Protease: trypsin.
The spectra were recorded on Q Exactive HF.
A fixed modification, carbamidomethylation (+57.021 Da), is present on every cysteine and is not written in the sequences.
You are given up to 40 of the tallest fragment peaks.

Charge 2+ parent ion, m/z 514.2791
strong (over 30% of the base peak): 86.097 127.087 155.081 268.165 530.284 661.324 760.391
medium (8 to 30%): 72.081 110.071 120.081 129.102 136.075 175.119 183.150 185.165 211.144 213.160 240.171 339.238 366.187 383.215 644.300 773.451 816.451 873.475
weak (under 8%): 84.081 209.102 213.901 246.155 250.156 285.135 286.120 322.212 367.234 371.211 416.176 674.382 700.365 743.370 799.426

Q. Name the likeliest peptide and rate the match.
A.
#1 GPLVMFHAR (prob. 0.99)

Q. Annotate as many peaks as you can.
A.
y1 +R 175.119
y2 +A 246.155
y3 +H 383.215
y4 +F 530.284
y5 +M 661.324
y6 +V 760.391
y7 +L 873.475
b2 +GP 155.081
b3 +L 268.165
b4 +V 367.234
y3-NH3 366.187
y5-NH3 644.300
y6-NH3 743.370
b3-H2O 250.156
a2 127.087
a3 240.171
a4 339.238
int. PL-CO 183.150
int. LV-CO 185.165
int. HA 209.102
int. PL 211.144
int. LV 213.160
int. FH 285.135
int. MFH 416.176
Imm-V 72.081
Imm-L/I 86.097
Imm-H 110.071
Imm-F 120.081

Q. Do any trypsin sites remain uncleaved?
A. No.

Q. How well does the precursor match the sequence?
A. With a calculated m/z of 514.2789, the error comes to +0.3 ppm.